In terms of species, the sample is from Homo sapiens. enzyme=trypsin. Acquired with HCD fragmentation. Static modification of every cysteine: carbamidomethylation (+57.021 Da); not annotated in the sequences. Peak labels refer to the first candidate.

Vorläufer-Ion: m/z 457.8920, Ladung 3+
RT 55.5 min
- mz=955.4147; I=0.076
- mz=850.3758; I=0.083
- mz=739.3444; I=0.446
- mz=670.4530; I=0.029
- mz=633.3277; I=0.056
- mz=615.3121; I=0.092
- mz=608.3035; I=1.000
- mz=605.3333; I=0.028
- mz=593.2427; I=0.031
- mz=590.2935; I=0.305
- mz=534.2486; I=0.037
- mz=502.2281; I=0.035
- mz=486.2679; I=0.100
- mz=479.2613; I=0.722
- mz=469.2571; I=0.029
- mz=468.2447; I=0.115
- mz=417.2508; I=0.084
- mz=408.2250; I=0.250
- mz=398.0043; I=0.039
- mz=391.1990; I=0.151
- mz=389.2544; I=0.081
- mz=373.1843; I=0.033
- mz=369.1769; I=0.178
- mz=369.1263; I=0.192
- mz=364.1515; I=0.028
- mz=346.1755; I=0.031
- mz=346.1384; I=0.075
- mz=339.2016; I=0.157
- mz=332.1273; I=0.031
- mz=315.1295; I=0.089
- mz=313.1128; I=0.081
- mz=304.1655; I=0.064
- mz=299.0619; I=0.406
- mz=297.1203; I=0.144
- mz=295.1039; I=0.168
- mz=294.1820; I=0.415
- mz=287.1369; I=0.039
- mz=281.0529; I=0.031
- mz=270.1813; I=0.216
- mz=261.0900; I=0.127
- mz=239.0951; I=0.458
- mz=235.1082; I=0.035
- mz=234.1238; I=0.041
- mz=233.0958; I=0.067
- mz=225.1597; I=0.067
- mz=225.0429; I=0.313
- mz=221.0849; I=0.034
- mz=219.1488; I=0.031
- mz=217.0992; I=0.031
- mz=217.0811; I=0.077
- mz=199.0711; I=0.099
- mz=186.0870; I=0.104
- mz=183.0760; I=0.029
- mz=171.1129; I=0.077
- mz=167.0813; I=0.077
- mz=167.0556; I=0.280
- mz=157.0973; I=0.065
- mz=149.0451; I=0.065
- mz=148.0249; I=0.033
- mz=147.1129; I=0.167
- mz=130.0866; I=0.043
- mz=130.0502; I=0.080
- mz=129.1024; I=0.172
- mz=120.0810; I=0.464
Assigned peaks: y1 +K at 147.11; y2 +F at 294.18; y3 +N at 408.23; y4 +A at 479.26; y5 +E at 608.30; y6 +M at 739.34; y8 +SE at 955.41; b2 +LG at 171.11; b3 +V at 270.18; b4 +F at 417.25; b6 +SE at 633.33; y1-18 at 129.10; y1-17 at 130.09; y3-17 at 391.20; y5-18 at 590.29; y7-18 at 850.38; b5-18 at 486.27; b6-18 at 615.31; a4 at 389.25; a6 at 605.33; GV internal at 157.10; AN internal at 186.09; SE-18 internal at 199.07; SE internal at 217.08; FS-18 internal at 217.10; EM-28 internal at 233.10; FS internal at 235.11; EM internal at 261.09; EAN-18 internal at 297.12; GVF internal at 304.17; EAN internal at 315.13; MEA internal at 332.13; FSE-18 internal at 346.14; FSE internal at 364.15; Imm-F at 120.08
Proposed sequence: LGVFSEMEANFK 0.99
PTMs: none; Molecular formula: C62H94N14O19S; Monoisotopic mass: 1370.6540 Da; Share of listed intensity explained: 66%; Organism: Homo sapiens; Measured neutral mass: 1370.654 Da; Order not shown by the fragments: L1-G2, S5-E6